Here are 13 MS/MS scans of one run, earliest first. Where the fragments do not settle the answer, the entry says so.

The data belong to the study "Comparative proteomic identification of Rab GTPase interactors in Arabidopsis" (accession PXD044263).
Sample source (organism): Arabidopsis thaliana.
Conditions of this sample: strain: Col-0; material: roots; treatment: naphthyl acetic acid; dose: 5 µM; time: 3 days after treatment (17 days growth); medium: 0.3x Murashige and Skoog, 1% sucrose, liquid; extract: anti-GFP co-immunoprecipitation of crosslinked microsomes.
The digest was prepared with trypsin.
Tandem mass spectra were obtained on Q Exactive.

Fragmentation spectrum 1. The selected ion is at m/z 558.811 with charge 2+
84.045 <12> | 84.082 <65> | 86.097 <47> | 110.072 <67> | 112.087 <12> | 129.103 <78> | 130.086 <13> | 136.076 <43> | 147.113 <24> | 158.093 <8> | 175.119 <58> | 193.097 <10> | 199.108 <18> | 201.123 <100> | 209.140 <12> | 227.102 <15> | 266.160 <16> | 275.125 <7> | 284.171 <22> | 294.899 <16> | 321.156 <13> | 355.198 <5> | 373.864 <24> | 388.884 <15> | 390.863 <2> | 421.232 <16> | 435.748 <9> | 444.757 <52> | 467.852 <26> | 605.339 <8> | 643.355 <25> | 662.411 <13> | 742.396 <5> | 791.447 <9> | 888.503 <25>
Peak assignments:
ion	m/z
y1+	147.113
y2+	284.171
y3+	421.232
y5+	662.411
y6+	791.447
y7+	888.503
y7++	444.757
y1-H2O+	129.103
y1-NH3+	130.086
y2-H2O+	266.160
y7-H2O++	435.748
a2+	201.123
PE-CO internal	199.108
PE internal	227.102
HH internal	275.125
PEK internal	355.198
PEKIH internal	605.339
PEKIHH internal	742.396
imm. E-H2O	84.045
imm. K-NH3	84.082
imm. L/I	86.097
imm. H	110.072
Candidate peptides: {"DLPEKIHHK": "fairly high"}

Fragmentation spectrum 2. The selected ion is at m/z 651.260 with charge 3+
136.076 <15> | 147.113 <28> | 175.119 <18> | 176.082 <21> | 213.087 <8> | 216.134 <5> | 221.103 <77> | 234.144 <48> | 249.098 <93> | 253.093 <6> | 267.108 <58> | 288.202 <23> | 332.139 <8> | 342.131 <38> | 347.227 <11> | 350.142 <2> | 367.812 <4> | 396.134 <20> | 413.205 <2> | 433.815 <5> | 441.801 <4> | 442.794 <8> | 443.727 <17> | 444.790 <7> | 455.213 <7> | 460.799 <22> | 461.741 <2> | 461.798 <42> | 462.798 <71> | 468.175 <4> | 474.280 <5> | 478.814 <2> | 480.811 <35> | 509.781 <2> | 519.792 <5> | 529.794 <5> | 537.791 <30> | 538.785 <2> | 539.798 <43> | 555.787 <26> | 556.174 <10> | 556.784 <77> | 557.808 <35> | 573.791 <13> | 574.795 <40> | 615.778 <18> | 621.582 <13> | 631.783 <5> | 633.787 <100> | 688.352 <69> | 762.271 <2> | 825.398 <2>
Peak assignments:
ion	m/z
y1+	147.113
y2+	234.144
y3+	347.227
y6+	688.352
y7+	825.398
y7++	413.205
b2+	267.108
y2-H2O+	216.134
b2-H2O+	249.098
b3-CH4SO+	350.142
b3-H2O+	396.134
PDE internal	342.131
PDEI internal	455.213
imm. Y	136.076
Candidate peptides: {"EHM(ox)QYC(cam)M(ox)DHPDEISK": "fairly high"}

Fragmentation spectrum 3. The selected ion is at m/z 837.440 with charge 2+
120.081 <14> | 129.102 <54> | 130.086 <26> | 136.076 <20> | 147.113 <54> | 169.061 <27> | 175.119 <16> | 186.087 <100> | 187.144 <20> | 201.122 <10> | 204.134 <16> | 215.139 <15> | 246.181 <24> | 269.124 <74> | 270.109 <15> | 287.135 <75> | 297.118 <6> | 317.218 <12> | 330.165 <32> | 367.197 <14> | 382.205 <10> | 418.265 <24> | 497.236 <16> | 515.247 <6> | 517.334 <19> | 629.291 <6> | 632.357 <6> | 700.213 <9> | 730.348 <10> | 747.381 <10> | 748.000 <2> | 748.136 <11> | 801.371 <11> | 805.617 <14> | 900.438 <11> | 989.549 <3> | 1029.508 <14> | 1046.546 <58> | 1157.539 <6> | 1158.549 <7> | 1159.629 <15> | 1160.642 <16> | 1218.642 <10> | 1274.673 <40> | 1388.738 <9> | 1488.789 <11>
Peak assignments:
ion	m/z
y1+	147.113
y2+	246.181
y3+	317.218
y4+	418.265
y5+	517.334
y6+	632.357
y7+	747.381
y10+	1046.546
y11+	1159.629
y14+	1488.789
b2+	186.087
b3+	287.135
b5+	515.247
b11+	1157.539
y1-H2O+	129.102
y1-NH3+	130.086
b2-NH3+	169.061
b3-H2O+	269.124
b3-NH3+	270.109
b4-H2O+	382.205
b5-H2O+	497.236
TI-CO internal	187.144
VT internal	201.122
TI internal	215.139
TID internal	330.165
b11+ M+1	1158.549
y11+ M+1	1160.642
Candidate peptides: {"GQTIDIGNKDDVTAVK": "high"}

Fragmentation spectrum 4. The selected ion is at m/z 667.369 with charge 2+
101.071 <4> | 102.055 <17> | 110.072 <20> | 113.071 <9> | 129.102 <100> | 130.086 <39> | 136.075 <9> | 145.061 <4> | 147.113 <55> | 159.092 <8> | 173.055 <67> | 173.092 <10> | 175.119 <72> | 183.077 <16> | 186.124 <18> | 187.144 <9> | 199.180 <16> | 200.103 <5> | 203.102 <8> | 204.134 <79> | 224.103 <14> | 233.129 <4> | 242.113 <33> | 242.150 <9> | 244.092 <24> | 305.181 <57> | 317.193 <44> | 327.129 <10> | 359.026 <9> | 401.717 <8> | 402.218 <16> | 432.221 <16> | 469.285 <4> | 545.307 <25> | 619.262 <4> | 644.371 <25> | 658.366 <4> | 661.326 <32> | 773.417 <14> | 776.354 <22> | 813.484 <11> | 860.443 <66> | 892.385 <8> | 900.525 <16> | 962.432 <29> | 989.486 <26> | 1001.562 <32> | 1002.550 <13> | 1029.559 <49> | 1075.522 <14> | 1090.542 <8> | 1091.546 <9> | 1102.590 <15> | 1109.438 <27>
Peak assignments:
ion	m/z
y1+	147.113
y2+	204.134
y3+	305.181
b7+	813.484
b8+	900.525
b9+	1029.559
y1-H2O+	129.102
y1-NH3+	130.086
y2-H2O+	186.124
y9-NH3+	989.486
a2+	187.144
a9+	1001.562
precursor-H2O++	658.366
imm. E	102.055
Candidate peptides: {"LTIRDTLSETGK": "fairly high"}

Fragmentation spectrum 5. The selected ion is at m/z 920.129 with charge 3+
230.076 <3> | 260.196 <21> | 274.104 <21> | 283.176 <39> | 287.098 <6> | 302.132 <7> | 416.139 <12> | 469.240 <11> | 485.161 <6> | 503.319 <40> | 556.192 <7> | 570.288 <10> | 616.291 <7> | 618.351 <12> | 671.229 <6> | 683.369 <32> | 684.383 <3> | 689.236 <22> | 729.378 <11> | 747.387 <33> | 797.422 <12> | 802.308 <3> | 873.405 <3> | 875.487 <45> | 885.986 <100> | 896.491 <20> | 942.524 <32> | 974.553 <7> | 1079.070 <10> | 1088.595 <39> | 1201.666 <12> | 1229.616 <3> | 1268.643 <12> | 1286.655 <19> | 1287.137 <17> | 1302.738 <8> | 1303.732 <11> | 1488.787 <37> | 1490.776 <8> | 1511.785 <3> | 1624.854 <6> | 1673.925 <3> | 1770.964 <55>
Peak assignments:
ion	m/z
y2+	260.196
y5+	503.319
y6+	618.351
y7+	747.387
y8+	875.487
y9+	974.553
y10+	1088.595
y11+	1201.666
y12+	1302.738
y14+	1488.787
y16+	1673.925
y17+	1770.964
y17++	885.986
y18++	942.524
y21++	1079.070
y26++	1286.655
b3+	302.132
y7-H2O+	729.378
DGG internal	230.076
GES internal	274.104
PGK internal	283.176
DGGG internal	287.098
PGKGE internal	469.240
PGKGET internal	570.288
y12+ M+1	1303.732
Candidate peptides: {"SVDGGGESADLPGKGETINVKEDGSVLK": "high"}

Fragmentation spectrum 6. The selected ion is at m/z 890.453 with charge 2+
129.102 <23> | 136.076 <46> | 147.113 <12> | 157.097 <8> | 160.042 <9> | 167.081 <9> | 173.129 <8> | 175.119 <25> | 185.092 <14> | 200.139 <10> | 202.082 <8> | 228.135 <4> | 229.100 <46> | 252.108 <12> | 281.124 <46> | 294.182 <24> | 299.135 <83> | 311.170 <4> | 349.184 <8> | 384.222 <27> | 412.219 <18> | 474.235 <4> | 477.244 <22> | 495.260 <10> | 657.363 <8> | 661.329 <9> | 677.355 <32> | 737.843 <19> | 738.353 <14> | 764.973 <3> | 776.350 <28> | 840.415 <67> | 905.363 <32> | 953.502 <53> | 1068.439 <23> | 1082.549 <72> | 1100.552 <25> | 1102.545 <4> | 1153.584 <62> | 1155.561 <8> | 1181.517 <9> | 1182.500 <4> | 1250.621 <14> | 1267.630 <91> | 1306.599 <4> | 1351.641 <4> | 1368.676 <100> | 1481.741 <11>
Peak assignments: nothing assigned
Candidate peptides: no peptide assigned

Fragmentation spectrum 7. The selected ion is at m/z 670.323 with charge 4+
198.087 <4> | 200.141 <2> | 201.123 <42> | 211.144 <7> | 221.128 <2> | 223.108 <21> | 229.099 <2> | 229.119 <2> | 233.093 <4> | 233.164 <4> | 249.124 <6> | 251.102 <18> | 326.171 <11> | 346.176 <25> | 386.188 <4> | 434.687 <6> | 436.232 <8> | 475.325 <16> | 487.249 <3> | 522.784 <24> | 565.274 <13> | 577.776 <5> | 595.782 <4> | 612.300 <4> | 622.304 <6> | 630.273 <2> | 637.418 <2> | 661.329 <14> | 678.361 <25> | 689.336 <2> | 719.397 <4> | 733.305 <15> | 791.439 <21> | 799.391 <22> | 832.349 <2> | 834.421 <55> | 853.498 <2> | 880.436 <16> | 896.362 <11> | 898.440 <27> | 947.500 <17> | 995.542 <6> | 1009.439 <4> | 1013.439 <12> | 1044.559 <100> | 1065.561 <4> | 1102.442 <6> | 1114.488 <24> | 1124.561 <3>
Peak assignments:
ion	m/z
y4+	475.325
y6+	719.397
y7+	834.421
y8+	947.500
y9+	1044.559
y9++	522.784
b2+	251.102
b2-H2O+	233.093
b3-H2O+	346.176
a2+	223.108
SL internal	201.123
IP internal	211.144
LD internal	229.119
PLD internal	326.171
PC(cam)K internal	386.188
PC(cam)KEM(ox)A internal	733.305
Candidate peptides: {"YSLFDPC(cam)KEM(ox)AYIPLDEDTKVK": "fairly high"}

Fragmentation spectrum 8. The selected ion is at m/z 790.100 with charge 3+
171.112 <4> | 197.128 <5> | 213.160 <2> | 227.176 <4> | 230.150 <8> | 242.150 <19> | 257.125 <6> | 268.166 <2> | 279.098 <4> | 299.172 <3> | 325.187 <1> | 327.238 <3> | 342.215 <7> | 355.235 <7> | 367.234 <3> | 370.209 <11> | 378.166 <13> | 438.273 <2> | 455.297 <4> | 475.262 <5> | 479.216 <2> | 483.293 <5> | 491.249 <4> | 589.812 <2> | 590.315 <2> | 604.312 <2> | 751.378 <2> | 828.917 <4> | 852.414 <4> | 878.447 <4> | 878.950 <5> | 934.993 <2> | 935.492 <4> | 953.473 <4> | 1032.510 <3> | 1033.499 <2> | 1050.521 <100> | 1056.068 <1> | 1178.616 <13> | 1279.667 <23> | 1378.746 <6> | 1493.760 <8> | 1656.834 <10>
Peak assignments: nothing assigned
Candidate peptides: no reliable match

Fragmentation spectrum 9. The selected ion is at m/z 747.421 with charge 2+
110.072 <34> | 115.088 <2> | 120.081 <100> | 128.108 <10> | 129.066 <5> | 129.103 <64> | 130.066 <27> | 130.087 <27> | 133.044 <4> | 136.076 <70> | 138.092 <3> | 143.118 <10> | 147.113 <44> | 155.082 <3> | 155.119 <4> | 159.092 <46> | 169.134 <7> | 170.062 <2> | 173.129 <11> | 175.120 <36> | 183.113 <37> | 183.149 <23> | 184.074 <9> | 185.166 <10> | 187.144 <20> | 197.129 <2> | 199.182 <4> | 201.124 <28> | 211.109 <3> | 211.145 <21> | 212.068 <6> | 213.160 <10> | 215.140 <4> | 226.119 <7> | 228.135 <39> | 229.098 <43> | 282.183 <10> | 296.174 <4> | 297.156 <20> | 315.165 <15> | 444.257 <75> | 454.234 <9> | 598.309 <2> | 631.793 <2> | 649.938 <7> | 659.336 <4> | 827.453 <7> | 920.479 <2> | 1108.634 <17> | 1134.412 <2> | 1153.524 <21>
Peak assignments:
ion	m/z
y1+	147.113
y4+	454.234
y7+	827.453
y10+	1108.634
b2+	228.135
b3+	315.165
y1-H2O+	129.103
y1-NH3+	130.087
b2-NH3+	211.109
b3-H2O+	297.156
APL internal	282.183
imm. F	120.081
imm. Y	136.076
Candidate peptides: {"LNSAPLAFLLSGYK": "low"}

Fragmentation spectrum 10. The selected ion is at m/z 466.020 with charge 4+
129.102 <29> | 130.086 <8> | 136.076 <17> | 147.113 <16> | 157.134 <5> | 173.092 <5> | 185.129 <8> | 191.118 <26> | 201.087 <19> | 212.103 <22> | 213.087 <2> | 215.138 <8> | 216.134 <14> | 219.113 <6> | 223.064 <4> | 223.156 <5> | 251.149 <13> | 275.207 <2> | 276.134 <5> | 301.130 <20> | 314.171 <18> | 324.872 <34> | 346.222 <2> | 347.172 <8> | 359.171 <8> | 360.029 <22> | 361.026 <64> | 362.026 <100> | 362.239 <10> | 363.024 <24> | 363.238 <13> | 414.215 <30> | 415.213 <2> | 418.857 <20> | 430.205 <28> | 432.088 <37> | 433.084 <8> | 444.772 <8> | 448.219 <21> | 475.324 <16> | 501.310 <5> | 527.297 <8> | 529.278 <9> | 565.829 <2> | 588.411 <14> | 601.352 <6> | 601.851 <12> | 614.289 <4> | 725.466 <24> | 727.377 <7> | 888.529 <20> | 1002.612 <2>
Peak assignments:
ion	m/z
y1+	147.113
y2+	275.207
y3+	362.239
y4+	475.324
y5+	588.411
y6+	725.466
y6++	363.238
y7+	888.529
y7++	444.772
y8++	501.310
y9++	565.829
y10++	601.352
b2+	219.113
b3+	347.172
b4+	448.219
y1-H2O+	129.102
y1-NH3+	130.086
b4-H2O+	430.205
b5-H2O+	529.278
a2+	191.118
LAE internal	314.171
IYH internal	414.215
IYHI internal	527.297
imm. Y	136.076
Candidate peptides: {"AFQTVLAEIYHIISKK": "high"}

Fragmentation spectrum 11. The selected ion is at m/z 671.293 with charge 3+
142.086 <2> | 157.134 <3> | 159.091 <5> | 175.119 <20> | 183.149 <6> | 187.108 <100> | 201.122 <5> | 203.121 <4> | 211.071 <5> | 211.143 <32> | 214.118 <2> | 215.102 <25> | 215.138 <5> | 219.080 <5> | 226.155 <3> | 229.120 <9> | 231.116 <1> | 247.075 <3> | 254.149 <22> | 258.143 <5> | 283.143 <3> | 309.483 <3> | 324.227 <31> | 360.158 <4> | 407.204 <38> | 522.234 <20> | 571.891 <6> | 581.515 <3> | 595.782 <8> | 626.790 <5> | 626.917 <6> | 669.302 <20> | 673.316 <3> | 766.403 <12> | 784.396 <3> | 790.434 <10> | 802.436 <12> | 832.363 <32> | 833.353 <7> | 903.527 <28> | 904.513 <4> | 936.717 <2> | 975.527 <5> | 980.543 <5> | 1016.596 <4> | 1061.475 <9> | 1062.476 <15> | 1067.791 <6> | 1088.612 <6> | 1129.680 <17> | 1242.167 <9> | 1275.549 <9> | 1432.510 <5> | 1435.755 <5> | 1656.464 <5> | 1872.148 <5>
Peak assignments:
ion	m/z
y1+	175.119
y3+	407.204
y4+	522.234
y5+	669.302
y6+	832.363
y8+	1061.475
b2+	215.102
b6+	673.316
y10-CH4SO+	1275.549
a2+	187.108
LD-CO internal	201.122
MV-CO internal	203.121
DM-CO internal	219.080
LD internal	229.120
MV internal	231.116
DM internal	247.075
LDM internal	360.158
Candidate peptides: {"DVLDMVMM(ox)TQYFDTMR": "low", "DVLDMVM(ox)MTQYFDTMR": "very low"}
These differ only in where the modification sits.

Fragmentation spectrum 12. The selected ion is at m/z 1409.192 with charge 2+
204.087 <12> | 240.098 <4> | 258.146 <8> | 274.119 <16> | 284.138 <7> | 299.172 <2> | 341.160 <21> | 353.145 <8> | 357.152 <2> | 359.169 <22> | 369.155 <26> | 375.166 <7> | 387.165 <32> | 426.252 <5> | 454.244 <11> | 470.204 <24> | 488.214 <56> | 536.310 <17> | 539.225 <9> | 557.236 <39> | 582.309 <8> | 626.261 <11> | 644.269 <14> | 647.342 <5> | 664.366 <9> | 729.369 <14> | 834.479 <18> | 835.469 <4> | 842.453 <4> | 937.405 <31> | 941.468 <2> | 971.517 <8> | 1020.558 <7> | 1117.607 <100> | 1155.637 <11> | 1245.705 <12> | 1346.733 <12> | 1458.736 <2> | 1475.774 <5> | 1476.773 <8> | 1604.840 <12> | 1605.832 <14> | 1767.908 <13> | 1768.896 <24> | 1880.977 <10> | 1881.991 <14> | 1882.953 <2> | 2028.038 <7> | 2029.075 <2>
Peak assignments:
ion	m/z
y4+	536.310
y5+	664.366
y7+	834.479
y8+	1020.558
y9+	1117.607
y10+	1245.705
y11+	1346.733
y12+	1475.774
y13+	1604.840
y14+	1767.908
y15+	1880.977
y16+	2028.038
b3+	387.165
b4+	488.214
b8+	937.405
y2-H2O+	258.146
y5-NH3+	647.342
y12-NH3+	1458.736
b3-H2O+	369.155
b4-H2O+	470.204
b5-H2O+	557.236
b6-H2O+	644.269
a3+	359.169
SW internal	274.119
PW internal	284.138
GIQ internal	299.172
PWG internal	341.160
SWT internal	375.166
PWGI internal	454.244
PWGIQF internal	729.369
y12+ M+1	1476.773
y13+ M+1	1605.832
y14+ M+1	1768.896
y15+ M+1	1881.991
Candidate peptides: {"(ac)-ASWTSSQFLYEETKPWGIQFLEK": "high"}

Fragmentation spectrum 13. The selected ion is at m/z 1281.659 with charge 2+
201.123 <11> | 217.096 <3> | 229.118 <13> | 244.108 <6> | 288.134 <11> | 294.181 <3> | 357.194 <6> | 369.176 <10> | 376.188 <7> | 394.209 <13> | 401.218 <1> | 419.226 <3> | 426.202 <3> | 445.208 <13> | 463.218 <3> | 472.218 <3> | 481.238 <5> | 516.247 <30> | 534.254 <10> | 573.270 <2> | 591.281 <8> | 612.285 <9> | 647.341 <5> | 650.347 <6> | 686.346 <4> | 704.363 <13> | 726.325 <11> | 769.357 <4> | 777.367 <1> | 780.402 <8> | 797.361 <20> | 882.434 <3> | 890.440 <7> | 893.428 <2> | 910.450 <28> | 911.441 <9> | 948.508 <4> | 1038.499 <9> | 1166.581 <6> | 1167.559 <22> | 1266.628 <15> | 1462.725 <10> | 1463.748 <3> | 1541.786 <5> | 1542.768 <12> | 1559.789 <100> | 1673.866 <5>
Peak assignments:
ion	m/z
y2+	294.181
y5+	650.347
y8+	948.508
y10+	1166.581
y13+	1462.725
y14+	1559.789
y14++	780.402
b2+	229.118
b3+	376.188
b4+	463.218
b5+	534.254
b6+	647.341
b7+	704.363
b8+	890.440
y14-H2O+	1541.786
y14-NH3+	1542.768
b4-H2O+	445.208
b5-H2O+	516.247
b7-H2O+	686.346
a2+	201.123
GW internal	244.108
IGW internal	357.194
PPAQ internal	394.209
IFSA internal	419.226
PPAQS internal	481.238
PPAQSM internal	612.285
Candidate peptides: {"DIFSAIGWIPPAQSMNAIQEVFK": "high"}